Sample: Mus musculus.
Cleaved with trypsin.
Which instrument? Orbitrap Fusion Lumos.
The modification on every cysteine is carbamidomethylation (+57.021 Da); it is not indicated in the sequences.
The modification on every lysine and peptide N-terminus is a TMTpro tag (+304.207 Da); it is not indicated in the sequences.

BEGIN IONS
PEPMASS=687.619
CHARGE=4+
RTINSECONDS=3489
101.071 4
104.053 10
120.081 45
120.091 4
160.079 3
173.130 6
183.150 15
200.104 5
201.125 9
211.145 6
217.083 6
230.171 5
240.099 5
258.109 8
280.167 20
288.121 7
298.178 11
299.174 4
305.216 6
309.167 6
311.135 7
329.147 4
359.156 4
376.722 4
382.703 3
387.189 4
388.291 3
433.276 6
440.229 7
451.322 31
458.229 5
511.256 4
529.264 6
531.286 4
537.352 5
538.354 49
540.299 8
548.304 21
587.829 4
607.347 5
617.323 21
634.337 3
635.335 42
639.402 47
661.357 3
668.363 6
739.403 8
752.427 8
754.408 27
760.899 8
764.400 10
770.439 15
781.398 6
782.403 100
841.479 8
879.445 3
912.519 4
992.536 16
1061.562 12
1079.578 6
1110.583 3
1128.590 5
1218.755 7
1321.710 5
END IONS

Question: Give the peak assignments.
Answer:
y1+ 451.322
y2+ 538.354
y3+ 639.402
y4+ 770.439
y5+ 841.479
y6+ 912.519
y8+ 1128.590
b1+ 433.276
b2+ 548.304
b3+ 635.335
b4+ 782.403
b5+ 879.445
b6+ 992.536
b7+ 1079.578
b9+ 1321.710
y4-H2O+ 752.427
y4-H2O++ 376.722
y8-H2O+ 1110.583
b3-H2O+ 617.323
b4-H2O+ 764.400
b7-H2O+ 1061.562
a3+ 607.347
a4+ 754.408
internal IS-CO 173.130
internal PI-CO 183.150
internal QA 200.104
internal IS 201.125
internal PI 211.145
internal TD 217.083
internal EQ-H2O 240.099
internal EQ 258.109
internal PIS-H2O 280.167
internal TDA 288.121
internal PIS 298.178
internal QAV 299.174
internal EQA-H2O 311.135
internal EQA 329.147
internal TDAA 359.156
internal AVTD 387.189
internal SLEQ 458.229
internal PISLEQ 668.363
Q immonium 101.071
M immonium 104.053
F immonium 120.081
intact tag 305.216

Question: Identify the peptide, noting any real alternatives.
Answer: QDSFPISLEQAVTDAAMTSK (confidence 0.99)

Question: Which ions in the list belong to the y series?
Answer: y1, y2, y3, y4, y5, y6 and y8.

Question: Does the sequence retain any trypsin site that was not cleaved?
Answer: No missed cleavages.